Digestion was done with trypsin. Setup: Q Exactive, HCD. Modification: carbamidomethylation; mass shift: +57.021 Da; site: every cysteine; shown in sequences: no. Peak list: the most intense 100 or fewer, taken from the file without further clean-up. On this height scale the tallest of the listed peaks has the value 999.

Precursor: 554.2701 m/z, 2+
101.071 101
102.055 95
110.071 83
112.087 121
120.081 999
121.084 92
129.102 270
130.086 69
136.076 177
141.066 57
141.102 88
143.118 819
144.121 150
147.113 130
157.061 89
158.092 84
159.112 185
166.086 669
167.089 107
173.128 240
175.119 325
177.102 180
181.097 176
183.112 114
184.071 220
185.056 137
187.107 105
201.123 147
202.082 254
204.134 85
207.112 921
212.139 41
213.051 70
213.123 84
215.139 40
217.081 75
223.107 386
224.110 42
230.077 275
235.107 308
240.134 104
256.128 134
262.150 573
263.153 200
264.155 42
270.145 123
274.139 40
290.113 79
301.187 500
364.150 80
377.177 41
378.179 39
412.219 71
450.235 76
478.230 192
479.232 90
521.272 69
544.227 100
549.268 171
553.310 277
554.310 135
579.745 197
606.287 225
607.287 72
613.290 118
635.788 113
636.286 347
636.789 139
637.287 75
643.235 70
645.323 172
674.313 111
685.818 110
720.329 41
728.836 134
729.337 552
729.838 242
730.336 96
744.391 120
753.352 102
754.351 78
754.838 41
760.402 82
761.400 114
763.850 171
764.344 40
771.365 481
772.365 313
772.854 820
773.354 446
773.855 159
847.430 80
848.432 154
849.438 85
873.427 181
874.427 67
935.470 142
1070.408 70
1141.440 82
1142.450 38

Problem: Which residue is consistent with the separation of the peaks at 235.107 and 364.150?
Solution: It works out to 129.043, which fits glutamate (E) (residue mass 129.043).

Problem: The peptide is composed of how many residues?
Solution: 10 amino acid residues.

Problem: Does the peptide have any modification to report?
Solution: No.

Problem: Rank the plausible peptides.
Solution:
1) SFEVSEQPGK (99%)

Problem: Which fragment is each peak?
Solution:
ion	m/z
y1	147.113
y2	204.134
y3	301.187
y6	645.323
y7	744.391
y8	873.427
b2	235.107
b3	364.150
y1-H2O	129.102
y1-NH3	130.086
y2-NH3	187.107
y4-NH3	412.219
a2	207.112
Imm-Q	101.071
Imm-E	102.055
Imm-F	120.081
Imm-F isotope	121.084
y8 isotope	874.427

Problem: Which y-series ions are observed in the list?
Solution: y1, y2, y3, y6, y7 and y8.

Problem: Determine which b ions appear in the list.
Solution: b2 and b3.